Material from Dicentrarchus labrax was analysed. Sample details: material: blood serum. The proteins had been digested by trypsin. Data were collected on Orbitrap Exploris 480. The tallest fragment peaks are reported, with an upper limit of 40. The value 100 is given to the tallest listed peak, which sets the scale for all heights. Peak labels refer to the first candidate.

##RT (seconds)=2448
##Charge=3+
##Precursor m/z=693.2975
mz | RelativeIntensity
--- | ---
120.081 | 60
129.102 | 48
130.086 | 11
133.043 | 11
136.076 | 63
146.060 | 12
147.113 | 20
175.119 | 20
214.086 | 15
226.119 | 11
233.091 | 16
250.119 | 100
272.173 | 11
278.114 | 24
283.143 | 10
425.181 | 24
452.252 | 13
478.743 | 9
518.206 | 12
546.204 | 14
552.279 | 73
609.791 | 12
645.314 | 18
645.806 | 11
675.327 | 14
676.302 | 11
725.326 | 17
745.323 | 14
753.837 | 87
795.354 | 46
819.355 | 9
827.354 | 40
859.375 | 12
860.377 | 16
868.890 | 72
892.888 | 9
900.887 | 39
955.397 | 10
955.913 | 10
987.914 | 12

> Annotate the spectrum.
175.119 (y1 +R) | 272.173 (y2 +P) | 478.743 (y9++) | 552.279 (y10++ +F) | 609.791 (y11++ +D) | 645.314 (y12++ +A) | 725.326 (y13++ +C(cam)) | 753.837 (y14++ +G) | 827.354 (y15++ +M(ox)) | 900.887 (y16++ +F) | 278.114 (b2 +NY) | 425.181 (b3 +F) | 745.323 (y14-NH3++) | 795.354 (y15-CH4SO++) | 868.890 (y16-CH4SO++) | 250.119 (a2) | 120.081 (imm. F) | 133.043 (imm. C(cam)) | 136.076 (imm. Y)

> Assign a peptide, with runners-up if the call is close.
  NYFM(ox)GC(cam)ADFGHGGGYRPR (confidence 0.99)

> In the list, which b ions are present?
b2 and b3.

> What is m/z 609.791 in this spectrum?
Assignment for m/z 609.791: y11++, i.e. the last 11 residues (DFGHGGGYRPR), charge 2+.

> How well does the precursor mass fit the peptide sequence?
The theoretical value, m/z 693.2967, yields a relative error of +1.1 ppm.

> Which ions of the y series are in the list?
y1, y2, y9, y10, y11, y12, y13, y14, y15 and y16.